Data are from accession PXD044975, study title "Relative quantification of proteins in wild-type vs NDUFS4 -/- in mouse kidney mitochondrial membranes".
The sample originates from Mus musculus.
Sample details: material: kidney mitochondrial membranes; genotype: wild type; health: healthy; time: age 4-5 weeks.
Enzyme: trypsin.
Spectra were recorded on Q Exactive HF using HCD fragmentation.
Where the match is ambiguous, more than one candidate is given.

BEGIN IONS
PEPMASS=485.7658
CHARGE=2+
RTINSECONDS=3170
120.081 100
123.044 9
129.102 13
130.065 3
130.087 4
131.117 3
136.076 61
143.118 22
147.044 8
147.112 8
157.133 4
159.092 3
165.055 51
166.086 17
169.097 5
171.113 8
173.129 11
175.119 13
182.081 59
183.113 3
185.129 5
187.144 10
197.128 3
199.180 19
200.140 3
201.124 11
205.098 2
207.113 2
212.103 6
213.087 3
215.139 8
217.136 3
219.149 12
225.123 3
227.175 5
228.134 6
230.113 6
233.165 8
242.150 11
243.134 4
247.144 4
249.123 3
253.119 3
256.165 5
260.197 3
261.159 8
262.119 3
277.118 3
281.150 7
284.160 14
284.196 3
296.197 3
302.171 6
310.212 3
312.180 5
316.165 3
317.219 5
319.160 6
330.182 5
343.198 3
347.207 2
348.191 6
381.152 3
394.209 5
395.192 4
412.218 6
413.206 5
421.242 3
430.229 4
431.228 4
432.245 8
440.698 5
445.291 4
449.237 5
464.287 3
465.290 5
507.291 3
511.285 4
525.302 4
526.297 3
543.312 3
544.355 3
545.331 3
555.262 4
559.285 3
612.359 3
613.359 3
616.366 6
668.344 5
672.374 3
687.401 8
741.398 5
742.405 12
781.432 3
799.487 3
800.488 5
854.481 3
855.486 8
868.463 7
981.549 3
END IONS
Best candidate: IQTSLFVY
Posterior probability: 0.99
Other contenders: none in contention
Modifications: none
Precursor mass error: -0.1 ppm
Explained intensity: 38%
Bond coverage: 6 of 7
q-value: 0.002
Protein match: Peroxisomal carnitine O-octanoyltransferase (Crot, Q9DC50)
Protein positions: 269-276
Protein's organism: Mus musculus
Measured neutral mass: 969.517 Da
Order not fixed by the main ion series: I1-Q2
Ion assignments: imm(F) 120.081 | imm(Y) 136.076 | y1 182.081 | b2-NH3 225.123 | b2 242.150 | y2 281.150 | internal TSL-H2O 284.160 | internal TSL 302.171 | internal SLF-H2O 330.182 | b3 343.198 | internal SLF 348.191 | b4-H2O 412.218 | b4-NH3 413.206 | b4 430.229 | internal TSLF 449.237 | b5-H2O 525.302 | b5 543.312 | b6-H2O 672.374